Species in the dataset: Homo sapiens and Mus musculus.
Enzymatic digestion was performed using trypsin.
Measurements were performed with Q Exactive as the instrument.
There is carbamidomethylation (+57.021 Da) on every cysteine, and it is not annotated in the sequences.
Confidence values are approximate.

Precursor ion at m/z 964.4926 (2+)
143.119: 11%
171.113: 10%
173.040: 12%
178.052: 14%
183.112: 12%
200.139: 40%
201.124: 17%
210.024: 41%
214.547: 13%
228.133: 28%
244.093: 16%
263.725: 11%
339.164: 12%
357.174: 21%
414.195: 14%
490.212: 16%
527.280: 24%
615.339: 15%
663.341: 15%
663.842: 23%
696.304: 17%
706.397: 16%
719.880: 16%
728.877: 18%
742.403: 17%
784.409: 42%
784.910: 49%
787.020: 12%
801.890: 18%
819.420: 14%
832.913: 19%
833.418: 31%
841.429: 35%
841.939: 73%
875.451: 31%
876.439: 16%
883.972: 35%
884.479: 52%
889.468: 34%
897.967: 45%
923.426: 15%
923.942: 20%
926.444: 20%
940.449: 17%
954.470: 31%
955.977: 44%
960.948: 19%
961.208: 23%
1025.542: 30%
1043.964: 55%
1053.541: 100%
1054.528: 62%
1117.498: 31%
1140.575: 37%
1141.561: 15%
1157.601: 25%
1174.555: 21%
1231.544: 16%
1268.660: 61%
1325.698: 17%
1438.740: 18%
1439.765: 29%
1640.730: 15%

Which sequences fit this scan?
ISGVDRYYVSKGLENID
Posterior probability: 0.99

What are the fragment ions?
b(9) at 1053.54, b(11) at 1268.66, b(14)^2 isotope at 784.91, b(16)^2 at 897.97, parent-17^2 at 955.98, b(14)^2 at 784.41, b(10) at 1140.58, b(15)^2 at 841.43, b(16)-17^2 at 889.47, b(15)-17^2 isotope at 833.42, y(8) at 875.45, b(8) at 954.47, a(9) at 1025.54, b(9)^2 at 527.28, b(12)^2 isotope at 663.84, b(15)-17^2 at 832.91, y(12)^2 at 728.88, y(12)-18 at 1438.74, b(12) at 1325.70, b(2) at 201.12, b(13)^2 at 719.88, y(4) at 490.21, b(12)^2 at 663.34, b(2)-18 at 183.11

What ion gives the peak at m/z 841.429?
The annotation at m/z 841.429 is b(15)^2, which stands for the first 15 residues (ISGVDRYYVSKGLEN), charge 2+.